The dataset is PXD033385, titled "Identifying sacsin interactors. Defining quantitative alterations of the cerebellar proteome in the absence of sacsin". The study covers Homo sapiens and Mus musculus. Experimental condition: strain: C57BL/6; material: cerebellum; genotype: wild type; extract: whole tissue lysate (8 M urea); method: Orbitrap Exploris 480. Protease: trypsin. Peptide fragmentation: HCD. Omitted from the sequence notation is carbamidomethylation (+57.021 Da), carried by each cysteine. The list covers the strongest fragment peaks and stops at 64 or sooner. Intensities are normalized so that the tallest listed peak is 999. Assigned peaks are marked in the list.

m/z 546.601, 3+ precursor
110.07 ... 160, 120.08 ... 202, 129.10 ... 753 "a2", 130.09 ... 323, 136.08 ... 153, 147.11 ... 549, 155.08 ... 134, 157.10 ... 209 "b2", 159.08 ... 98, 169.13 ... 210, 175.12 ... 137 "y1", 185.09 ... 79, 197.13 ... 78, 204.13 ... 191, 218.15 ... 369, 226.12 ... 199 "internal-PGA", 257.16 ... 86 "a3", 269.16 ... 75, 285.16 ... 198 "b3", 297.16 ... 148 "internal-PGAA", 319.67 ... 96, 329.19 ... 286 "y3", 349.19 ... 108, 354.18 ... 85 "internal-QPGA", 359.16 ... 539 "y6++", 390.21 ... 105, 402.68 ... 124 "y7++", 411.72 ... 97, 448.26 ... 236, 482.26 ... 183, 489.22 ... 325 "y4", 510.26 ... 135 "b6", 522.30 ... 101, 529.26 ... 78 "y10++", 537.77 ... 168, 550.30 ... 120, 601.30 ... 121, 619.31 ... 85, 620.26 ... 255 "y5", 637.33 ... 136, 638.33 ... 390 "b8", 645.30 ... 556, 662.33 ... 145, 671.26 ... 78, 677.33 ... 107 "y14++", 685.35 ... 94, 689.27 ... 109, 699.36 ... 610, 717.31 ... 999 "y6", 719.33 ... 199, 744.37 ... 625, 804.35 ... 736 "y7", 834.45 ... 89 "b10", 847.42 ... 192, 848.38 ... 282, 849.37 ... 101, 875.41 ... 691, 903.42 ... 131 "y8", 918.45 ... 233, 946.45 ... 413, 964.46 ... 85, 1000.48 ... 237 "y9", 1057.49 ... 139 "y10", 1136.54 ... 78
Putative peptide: VGQPGAAGPVSPMCPGR [confident]
Chemical formula: C68H112N22O21S2
Calculated mass: 1636.7814 Da
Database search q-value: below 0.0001
Protein match: Alpha-2-HS-glycoprotein (Ahsg, P29699)
Precursor neutral mass: 1636.781 Da
Likely also present: ERLMDVMAK (2+, m/z 546.78): 147.11: y1 | 218.15: y2 | 349.19: y3 | 448.26: y4 | 645.30: b5 | 744.37: b6 | 875.41: b7 | 946.45: b8